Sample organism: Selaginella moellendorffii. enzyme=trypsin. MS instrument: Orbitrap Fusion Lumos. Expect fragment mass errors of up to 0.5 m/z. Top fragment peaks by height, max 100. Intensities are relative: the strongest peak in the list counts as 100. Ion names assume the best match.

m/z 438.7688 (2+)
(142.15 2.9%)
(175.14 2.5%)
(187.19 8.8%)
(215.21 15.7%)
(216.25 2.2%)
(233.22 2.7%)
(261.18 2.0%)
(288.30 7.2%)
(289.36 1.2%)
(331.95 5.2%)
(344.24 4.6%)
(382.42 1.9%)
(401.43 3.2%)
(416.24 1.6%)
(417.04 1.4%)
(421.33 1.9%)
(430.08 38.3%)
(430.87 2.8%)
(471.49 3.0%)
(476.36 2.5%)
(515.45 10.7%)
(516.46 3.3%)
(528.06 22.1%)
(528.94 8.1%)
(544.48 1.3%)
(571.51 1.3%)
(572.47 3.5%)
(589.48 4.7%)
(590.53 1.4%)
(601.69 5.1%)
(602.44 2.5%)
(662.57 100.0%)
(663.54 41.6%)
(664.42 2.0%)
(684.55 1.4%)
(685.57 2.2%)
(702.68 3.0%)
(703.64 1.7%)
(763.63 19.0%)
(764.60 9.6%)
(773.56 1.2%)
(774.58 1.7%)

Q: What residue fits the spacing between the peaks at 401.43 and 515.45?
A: They sit 114.02 apart, and that matches asparagine (N) (residue mass 114.04).

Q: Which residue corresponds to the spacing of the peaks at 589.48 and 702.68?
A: The gap amounts to 113.20; the matching residue is leucine or isoleucine (L/I) at residue mass 113.08.

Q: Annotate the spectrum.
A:
- 175.14: y1
- 288.30: y2
- 401.43: y3
- 515.45: y4
- 662.57: y5
- 331.95: y5++
- 763.63: y6
- 215.21: b2
- 476.36: b4
- 589.48: b5
- 702.68: b6
- 344.24: b3-H2O
- 572.47: b5-NH3
- 684.55: b6-H2O
- 685.57: b6-NH3
- 187.19: a2
- 430.08: prec-H2O++
- 516.46: y4 isotope
- 590.53: b5 isotope
- 663.54: y5 isotope
- 703.64: b6 isotope
- 764.60: y6 isotope

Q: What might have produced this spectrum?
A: ITFNIIR (confidence 99%)